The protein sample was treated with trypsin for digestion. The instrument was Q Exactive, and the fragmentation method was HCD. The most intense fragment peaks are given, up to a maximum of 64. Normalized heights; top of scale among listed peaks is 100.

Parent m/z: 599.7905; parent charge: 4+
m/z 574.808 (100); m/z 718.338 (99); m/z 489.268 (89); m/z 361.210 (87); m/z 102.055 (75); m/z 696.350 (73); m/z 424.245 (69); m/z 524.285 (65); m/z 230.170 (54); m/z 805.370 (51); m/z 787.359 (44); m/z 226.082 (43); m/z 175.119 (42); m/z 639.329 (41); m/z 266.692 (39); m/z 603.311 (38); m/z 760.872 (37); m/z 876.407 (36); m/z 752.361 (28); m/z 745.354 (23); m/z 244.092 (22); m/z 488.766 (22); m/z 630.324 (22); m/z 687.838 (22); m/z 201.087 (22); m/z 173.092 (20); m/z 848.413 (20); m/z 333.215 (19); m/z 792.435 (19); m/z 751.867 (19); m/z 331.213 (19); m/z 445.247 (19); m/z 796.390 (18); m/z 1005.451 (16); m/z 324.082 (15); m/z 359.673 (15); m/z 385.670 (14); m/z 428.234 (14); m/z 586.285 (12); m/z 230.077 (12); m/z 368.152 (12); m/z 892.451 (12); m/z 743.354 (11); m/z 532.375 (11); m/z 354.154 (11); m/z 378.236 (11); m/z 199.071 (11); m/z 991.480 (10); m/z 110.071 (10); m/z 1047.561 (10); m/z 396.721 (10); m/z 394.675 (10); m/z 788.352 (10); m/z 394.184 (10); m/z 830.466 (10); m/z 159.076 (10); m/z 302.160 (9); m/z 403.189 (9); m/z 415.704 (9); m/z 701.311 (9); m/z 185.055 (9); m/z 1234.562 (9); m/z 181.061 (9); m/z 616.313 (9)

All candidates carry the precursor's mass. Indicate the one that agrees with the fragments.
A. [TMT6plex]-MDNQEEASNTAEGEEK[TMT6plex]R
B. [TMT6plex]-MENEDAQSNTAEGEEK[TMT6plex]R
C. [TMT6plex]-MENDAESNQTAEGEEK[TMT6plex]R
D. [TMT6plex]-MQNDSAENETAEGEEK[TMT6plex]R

Best fit: D
Compare the matched b and y ions: 11 for A, 10 for B, 10 for C and 20 for D.

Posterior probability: 99%
Fragment ions: 175.119 (y1+); 532.375 (y2+); 266.692 (y2++); 331.213 (y3++); 424.245 (y5++); 488.766 (y6++); 1047.561 (y7+); 524.285 (y7++); 574.808 (y8++); 639.329 (y9++); 696.350 (y10++); 760.872 (y11++); 796.390 (y12++); 361.210 (b1+); 489.268 (b2+); 603.311 (b3+); 718.338 (b4+); 805.370 (b5+); 876.407 (b6+); 1005.451 (b7+); 630.324 (y9-H2O++); 687.838 (y10-NH3++); 751.867 (y11-H2O++); 752.361 (y11-NH3++); 586.285 (b3-NH3+); 701.311 (b4-NH3+); 787.359 (b5-H2O+); 333.215 (a1+); 848.413 (a6+); 159.076 (internal-SA); 173.092 (internal-TA); 201.087 (internal-AE); 226.082 (internal-EN-H2O); 230.077 (internal-ND); 244.092 (internal-EN); 102.055 (immonium E); 230.170 (whole tag)